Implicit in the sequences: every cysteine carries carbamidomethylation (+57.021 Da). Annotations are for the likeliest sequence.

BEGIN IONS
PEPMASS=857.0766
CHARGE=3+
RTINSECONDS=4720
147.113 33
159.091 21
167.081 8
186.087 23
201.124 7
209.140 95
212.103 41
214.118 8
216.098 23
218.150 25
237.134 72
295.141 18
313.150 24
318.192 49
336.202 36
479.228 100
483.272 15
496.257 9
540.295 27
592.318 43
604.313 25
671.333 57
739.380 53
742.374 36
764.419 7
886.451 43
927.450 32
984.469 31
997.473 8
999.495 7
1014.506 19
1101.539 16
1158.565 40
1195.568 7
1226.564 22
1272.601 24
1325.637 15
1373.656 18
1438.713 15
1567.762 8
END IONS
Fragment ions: 147.113 [y1] | 186.087 [int(AN)] | 201.124 [y2-NH3] | 212.103 [b3] | 216.098 [int(NT)] | 218.150 [y2] | 295.141 [int(PNT-H2O)] | 313.150 [int(PNT)] | 479.228 [y4] | 592.318 [y5] | 739.380 [y6] | 886.451 [y7] | 997.473 [y8-NH3] | 1014.506 [y8] | 1101.539 [y9] | 1158.565 [y10] | 1272.601 [y11] | 1373.656 [y12]
Ranked matches:
- GPGILSM[Oxidation]ANAGPNTNGSQFFICTAK (0.98)
Chemical formula: C110H173N31O36S2 | Matched intensity: 48% | Cleavages seen: 12 of 24 | Source protein: Peptidyl-prolyl cis-trans isomerase (PPIA, F6X6A6) | Position in protein: 94-118 | Measured neutral mass: 2568.208 Da | Cleavage: one end was not made by the enzyme | Stretches of unproven order: G1-G3, I4-N13, C22-T23

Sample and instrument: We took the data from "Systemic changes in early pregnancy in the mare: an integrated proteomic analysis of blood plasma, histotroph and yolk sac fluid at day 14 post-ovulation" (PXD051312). The sample analysed here came from Equus caballus. The proteins were cleaved with trypsin. Peptides were fragmented with HCD.